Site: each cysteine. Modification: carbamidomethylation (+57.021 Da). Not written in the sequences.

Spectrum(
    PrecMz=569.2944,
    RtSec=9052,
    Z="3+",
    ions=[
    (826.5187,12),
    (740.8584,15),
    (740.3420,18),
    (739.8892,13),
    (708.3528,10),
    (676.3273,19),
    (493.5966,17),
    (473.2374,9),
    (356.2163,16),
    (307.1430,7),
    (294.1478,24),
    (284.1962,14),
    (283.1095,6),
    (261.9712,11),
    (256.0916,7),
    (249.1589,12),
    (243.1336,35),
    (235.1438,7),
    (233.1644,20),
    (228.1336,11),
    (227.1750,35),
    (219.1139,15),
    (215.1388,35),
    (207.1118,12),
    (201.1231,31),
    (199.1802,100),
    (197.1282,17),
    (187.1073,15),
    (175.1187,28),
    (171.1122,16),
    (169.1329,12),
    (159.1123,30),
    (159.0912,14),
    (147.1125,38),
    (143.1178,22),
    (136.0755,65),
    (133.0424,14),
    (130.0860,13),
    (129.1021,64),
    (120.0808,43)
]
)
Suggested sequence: ILELIDSGKAEGADM(+15.99)K - strong, 90%
Modifications: oxidation on M15; Formula: C72H124N18O27S; Calculated monoisotopic mass: 1704.8604 Da; Explained intensity: 33%; Protein match: Aldehyde dehydrogenase domain-containing protein (TRIADDRAFT_37388, B3RSM9); Location: 346-361; Residues the ladder does not order: L4-D14
Annotation:
mz,ion
147.11,y1
294.15,y2
227.18,b2
356.22,b3
129.10,y1-H2O
130.09,y1-NH3
473.24,y5-CH4SO
199.18,a2

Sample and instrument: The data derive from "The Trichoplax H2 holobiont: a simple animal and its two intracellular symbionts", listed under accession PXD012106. The biological material was derived from Trichoplax sp. H2. Sample details: material: whole animals. Peptides were produced with trypsin as the protease. Instrument and fragmentation method: Q Exactive, HCD.